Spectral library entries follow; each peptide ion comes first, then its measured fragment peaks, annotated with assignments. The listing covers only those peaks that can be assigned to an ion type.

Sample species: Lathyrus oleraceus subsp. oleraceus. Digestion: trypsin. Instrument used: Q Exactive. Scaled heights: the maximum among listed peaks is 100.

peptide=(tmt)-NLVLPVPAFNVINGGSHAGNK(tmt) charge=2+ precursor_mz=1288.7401
110.072|2 (Imm-H)
120.081|1 (Imm-F)
141.102|2 (PA-CO internal)
169.097|4 (PA internal)
169.133|2 (PV-CO internal)
197.129|2 (PV internal)
213.160|1 (LV internal)
230.170|26 (tag ion)
262.118|1 (FN internal)
316.165|4 (PAF internal)
316.218|7 (a1+)
344.213|59 (b1+)
376.275|6 (y1+)
429.302|30 (a2+)
430.209|12 (PAFN internal)
457.297|100 (b2+)
490.319|3 (y2+)
528.370|17 (a3+)
529.277|8 (PAFNV internal)
547.340|12 (y3+)
556.365|96 (b3+)
618.377|15 (y4+)
641.455|3 (a4+)
652.421|2 (b4-NH3+)
669.449|56 (b4+)
755.440|11 (y5+)
766.503|8 (b5+)
837.574|3 (a6+)
865.572|9 (b6+)
899.491|3 (y7+)
956.516|11 (y8+)
1070.552|9 (y9+)
1183.634|8 (y10+)
1711.908|6 (y15+)
How sure: secure